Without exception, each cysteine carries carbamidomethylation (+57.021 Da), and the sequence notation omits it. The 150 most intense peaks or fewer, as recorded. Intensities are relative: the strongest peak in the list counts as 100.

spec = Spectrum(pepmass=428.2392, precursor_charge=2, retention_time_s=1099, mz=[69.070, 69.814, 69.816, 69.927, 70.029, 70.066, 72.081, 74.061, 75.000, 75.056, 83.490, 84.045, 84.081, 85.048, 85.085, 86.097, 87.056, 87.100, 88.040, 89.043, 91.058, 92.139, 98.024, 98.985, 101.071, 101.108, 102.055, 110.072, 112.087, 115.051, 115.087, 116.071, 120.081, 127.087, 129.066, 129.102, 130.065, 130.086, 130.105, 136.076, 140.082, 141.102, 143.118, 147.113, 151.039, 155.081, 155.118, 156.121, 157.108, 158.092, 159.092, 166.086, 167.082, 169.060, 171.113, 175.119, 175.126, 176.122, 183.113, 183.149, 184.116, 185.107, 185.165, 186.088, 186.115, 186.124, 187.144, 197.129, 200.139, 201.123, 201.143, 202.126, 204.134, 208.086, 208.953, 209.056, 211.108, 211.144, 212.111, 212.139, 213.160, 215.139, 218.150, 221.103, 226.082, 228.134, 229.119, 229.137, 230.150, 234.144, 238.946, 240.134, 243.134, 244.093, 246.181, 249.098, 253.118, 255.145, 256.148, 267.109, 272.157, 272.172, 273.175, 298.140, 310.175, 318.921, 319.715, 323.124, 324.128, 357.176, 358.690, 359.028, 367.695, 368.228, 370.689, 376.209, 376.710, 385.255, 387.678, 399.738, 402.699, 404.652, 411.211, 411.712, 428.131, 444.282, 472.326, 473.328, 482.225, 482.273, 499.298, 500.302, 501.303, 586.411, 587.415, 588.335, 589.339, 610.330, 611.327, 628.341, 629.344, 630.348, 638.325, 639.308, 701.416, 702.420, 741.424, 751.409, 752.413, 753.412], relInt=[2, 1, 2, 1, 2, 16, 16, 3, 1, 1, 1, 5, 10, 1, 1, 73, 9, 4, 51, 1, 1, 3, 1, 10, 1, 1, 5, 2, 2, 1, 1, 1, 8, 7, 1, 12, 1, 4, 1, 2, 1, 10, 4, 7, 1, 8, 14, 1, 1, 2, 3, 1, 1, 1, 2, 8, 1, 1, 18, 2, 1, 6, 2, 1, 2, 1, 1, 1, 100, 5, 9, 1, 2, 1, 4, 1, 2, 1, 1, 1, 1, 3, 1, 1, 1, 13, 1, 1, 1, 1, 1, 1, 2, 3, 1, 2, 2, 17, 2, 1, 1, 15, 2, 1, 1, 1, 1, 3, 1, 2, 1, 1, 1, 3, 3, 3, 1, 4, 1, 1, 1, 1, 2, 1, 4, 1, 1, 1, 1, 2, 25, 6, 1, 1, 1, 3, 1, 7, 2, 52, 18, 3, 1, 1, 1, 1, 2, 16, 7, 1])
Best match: NIENLPR [0.99]
Modifications: none
Monoisotopic mass: 854.4610 Da
Precursor mass error: +3.3 ppm
Explained intensity: 57%
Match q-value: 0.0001
Taxon: Methanothermobacter thermautotrophicus
Residues the ladder does not order: none
Peak labels: 175.119 (y1); 272.172 (y2); 385.255 (y3); 499.298 (y4); 628.341 (y5); 741.424 (y6); 228.134 (b2); 357.176 (b3); 157.108 (y1-18); 158.092 (y1-17); 255.145 (y2-17); 368.228 (y3-17); 482.273 (y4-17); 610.330 (y5-18); 211.108 (b2-17); 87.056 (a1); 200.139 (a2); 183.149 (LP-28 internal); 211.144 (LP internal); 215.139 (IE-28 internal); 226.082 (EN-18 internal); 243.134 (IE internal); 244.093 (EN internal); 70.066 (immonium P); 84.045 (immonium E-18); 86.097 (immonium L/I); 102.055 (immonium E); 112.087 (immonium R-17); 85.048 (immonium E-18 isotope); 87.100 (immonium L/I isotope); 176.122 (y1 isotope); 201.143 (a2 isotope); 212.111 (b2-17 isotope); 229.137 (b2 isotope); 256.148 (y2-17 isotope); 273.175 (y2 isotope); 500.302 (y4 isotope); 501.303 (y4 2nd isotope); 629.344 (y5 isotope); 630.348 (y5 2nd isotope)

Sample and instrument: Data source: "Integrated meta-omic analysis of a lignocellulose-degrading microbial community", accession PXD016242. The sample: organism: SEM1b microbial consortium (Ruminiclostridium thermocellum, Coprothermobacter proteolyticus, Methanothermobacter thermautotrophicus and others); material: cells from culture; medium: spruce cellulose medium; time: 23 h. The protein sample was treated with trypsin for digestion. Acquired on Q Exactive with HCD.